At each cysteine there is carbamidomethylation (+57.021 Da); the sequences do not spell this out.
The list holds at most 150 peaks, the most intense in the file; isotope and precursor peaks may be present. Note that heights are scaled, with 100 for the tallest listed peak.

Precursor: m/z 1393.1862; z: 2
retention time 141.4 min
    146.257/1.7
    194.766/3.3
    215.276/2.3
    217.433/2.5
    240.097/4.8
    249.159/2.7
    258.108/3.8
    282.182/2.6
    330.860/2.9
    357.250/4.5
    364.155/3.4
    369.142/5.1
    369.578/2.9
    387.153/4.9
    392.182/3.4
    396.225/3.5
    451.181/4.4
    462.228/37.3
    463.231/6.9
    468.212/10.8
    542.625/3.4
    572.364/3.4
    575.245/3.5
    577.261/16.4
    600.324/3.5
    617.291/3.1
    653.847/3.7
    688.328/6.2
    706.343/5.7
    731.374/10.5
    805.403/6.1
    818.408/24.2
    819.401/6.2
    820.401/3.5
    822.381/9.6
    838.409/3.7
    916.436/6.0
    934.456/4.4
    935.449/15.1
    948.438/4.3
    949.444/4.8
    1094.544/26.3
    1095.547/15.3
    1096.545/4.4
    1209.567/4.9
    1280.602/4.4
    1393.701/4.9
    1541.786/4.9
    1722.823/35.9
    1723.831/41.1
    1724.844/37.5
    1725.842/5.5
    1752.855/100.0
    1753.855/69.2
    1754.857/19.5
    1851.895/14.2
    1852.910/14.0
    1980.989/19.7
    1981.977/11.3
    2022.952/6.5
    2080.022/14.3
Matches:
* AAAYESLVEVPDFGEYLISMNEPLK - highly likely
Molecular formula: C127H193N27O41S; Calculated monoisotopic mass: 2784.3568 Da; Precursor mass error: +0.4 ppm; Bond coverage: 8 of 24; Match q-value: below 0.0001; Source protein: Cytochrome c biogenesis protein (B9G79_10850, A0A1Z3N979); Residues: 378-402; Neutral mass: 2784.358 Da
Peak labels:
m/z 1752.855: y15+
m/z 1753.855: y15+ isotope
m/z 818.408: y7+
m/z 1980.989: y17+
m/z 1754.857: y15+ 2nd isotope
m/z 2080.022: y18+
m/z 1851.895: y16+
m/z 1852.910: y16+ isotope
m/z 1981.977: y17+ isotope
m/z 731.374: y6+
m/z 688.328: b7-H2O+
m/z 805.403: b8+
m/z 916.436: b9-H2O+
m/z 706.343: b7+
m/z 357.250: y3+
m/z 451.181: int(AYES)
m/z 934.456: b9+
m/z 600.324: y5+
m/z 575.245: b6-H2O+

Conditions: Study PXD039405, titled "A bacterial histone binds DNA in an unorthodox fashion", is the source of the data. Conditions of this sample: organism: Bdellovibrio bacteriovorus; material: cells; extract: whole cell extract; method: Q Exactive, HCD, 120 min gradient. The enzyme used for digestion was trypsin. Peptides were fragmented with HCD.